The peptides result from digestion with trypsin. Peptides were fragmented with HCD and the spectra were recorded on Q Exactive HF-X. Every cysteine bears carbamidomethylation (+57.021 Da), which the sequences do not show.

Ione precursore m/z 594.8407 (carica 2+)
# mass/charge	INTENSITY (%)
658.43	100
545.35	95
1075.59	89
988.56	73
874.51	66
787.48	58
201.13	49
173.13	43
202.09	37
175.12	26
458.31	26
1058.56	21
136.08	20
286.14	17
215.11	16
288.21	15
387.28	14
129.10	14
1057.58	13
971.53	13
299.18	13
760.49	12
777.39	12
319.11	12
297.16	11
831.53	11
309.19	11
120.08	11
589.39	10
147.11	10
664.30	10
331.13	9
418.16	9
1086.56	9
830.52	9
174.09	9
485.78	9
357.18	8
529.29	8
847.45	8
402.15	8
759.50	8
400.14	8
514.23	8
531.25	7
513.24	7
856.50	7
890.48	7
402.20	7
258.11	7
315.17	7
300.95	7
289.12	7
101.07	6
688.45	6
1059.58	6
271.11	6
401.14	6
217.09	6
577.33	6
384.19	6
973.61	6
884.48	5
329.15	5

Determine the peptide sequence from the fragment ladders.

A precursor at m/z 594.8407 with charge 2+ means a neutral mass of 1187.667 Da.

Take water plus a proton (19.018) as the start and read the y series from the C-terminus:
y1 175.12: +156.10 = R
y2 288.21: +113.09 = L/I
y3 387.28: +99.07 = V
y4 458.31: +71.03 = A
y5 545.35: +87.04 = S
y6 658.43: +113.08 = L/I
y7 787.48: +129.05 = E
y8 874.51: +87.03 = S
y9 988.56: +114.05 = N
y10 1075.59: +87.03 = S
Gap from the last y ion to MH+: 113.08 = L/I

b series, read from the N-terminus, starting from a proton (1.007):
b2 201.13: +200.12 = possibly L/I + S, or T + V
b3 315.17: +114.04 = N
b5 531.25: +216.08 = possibly D + T, or E + S

This spectrum was matched to ISNSELSAVLR, which has a computed mass of 1187.651 Da. The ladders do not distinguish L from I.

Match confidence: 98%
What each peak is:
175.12 y1
288.21 y2
387.28 y3
458.31 y4
545.35 y5
658.43 y6
787.48 y7
874.51 y8
988.56 y9
1075.59 y10
201.13 b2
315.17 b3
531.25 b5
856.50 y8-H2O
971.53 y9-NH3
485.78 y9-H2O^2
1057.58 y10-H2O
1058.56 y10-NH3
529.29 y10-H2O^2
297.16 b3-H2O
384.19 b4-H2O
513.24 b5-H2O
514.23 b5-NH3
173.13 a2
174.09 SN-CO internal
202.09 SN internal
217.09 SE internal
271.11 SNS-H2O internal
289.12 SNS internal
331.13 NSE internal
418.16 SNSE internal
Probable co-eluting peptide: IGQLIADAMEK (2+, m/z 594.83): y1 147.11, b3 299.18, y6 664.30, y7 777.39, y8 890.48